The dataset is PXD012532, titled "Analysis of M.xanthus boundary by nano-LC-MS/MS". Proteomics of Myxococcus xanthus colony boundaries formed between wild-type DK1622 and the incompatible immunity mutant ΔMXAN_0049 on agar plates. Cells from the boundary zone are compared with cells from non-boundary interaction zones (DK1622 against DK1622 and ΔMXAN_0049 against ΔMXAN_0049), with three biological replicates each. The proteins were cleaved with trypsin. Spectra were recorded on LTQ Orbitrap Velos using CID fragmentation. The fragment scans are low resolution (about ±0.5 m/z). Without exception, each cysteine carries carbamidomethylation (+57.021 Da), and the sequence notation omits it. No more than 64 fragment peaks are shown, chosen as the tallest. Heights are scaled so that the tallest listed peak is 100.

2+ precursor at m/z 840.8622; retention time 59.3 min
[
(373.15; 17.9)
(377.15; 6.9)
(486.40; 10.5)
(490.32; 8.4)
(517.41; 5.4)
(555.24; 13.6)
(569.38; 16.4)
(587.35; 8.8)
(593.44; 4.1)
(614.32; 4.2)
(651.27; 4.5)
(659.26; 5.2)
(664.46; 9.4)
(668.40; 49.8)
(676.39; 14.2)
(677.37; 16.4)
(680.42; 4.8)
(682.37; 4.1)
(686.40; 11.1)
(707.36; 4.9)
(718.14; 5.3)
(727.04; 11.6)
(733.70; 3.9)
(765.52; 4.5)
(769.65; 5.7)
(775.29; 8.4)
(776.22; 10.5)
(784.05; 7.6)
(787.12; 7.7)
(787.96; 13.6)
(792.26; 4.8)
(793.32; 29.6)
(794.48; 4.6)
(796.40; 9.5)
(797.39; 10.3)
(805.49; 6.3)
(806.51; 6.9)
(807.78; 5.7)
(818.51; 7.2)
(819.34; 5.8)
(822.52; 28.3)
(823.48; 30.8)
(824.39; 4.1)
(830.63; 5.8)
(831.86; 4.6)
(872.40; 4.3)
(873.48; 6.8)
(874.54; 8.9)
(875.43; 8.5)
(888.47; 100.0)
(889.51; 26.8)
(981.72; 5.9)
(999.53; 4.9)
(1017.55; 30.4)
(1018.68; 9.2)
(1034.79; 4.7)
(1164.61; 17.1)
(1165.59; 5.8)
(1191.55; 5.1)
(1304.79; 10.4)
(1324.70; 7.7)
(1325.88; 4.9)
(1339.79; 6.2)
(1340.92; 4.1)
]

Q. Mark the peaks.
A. 377.15 -> y3 +SDR | 490.32 -> y4 +I | 676.39 -> y6 +GE | 888.47 -> y8 +PD | 1017.55 -> y9 +E | 1164.61 -> y10 +F | 1324.70 -> y11 +C | 727.04 -> y12(2+) +Q | 517.41 -> b4 | 664.46 -> b5 +F | 793.32 -> b6 +E | 1191.55 -> b10 | 999.53 -> y9-H2O | 775.29 -> b6-H2O | 872.40 -> b7-H2O | 873.48 -> b7-NH3 | 765.52 -> a6 | 794.48 -> b6 iso1 | 889.51 -> y8 iso1 | 1018.68 -> y9 iso1 | 1165.59 -> y10 iso1 | 1325.88 -> y11 iso1

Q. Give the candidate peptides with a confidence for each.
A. IDQCFEPDGEISDR
Probability: 99%

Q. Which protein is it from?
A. Endonuclease MutS2 (mutS2, Q1D4Q8), residues 137 to 150.